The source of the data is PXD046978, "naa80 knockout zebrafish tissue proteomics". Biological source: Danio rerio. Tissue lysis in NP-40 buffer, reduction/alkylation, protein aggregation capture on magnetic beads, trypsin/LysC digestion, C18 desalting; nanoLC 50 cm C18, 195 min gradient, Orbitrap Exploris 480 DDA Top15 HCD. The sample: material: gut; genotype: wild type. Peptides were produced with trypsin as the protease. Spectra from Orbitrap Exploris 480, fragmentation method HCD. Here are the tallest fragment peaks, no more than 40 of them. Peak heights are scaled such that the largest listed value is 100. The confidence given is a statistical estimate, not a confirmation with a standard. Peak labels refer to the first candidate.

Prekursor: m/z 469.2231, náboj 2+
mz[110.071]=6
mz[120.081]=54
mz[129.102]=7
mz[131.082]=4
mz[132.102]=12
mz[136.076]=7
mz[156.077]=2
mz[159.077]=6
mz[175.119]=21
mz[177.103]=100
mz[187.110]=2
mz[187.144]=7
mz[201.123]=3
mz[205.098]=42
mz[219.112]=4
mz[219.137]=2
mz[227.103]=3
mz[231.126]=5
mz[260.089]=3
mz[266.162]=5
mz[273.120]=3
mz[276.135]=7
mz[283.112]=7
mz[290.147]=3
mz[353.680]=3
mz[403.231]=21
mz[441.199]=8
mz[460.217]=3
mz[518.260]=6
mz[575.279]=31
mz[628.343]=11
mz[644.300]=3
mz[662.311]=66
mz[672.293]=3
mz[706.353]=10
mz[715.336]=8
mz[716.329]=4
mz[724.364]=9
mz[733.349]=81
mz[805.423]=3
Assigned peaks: 175.12 y1 | 290.15 y2 | 403.23 y3 | 518.26 y4 | 575.28 y5 | 662.31 y6 | 733.35 y7 | 205.10 b2 | 276.14 b3 | 273.12 y2-NH3 | 644.30 y6-H2O | 715.34 y7-H2O | 716.33 y7-NH3 | 177.10 a2 | 460.22 parent-H2O++ | 131.08 int. AS-CO | 159.08 int. AS | 219.11 int. FA | 260.09 int. SGD | 120.08 Imm-F
Top hit: GFASGDIDR, secure
Modifications: none
Chemical formula: C39H60N12O15
Calculated monoisotopic mass: 936.4301 Da
Precursor mass error: +1.6 ppm
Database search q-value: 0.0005
Cleavage: one end was not made by the enzyme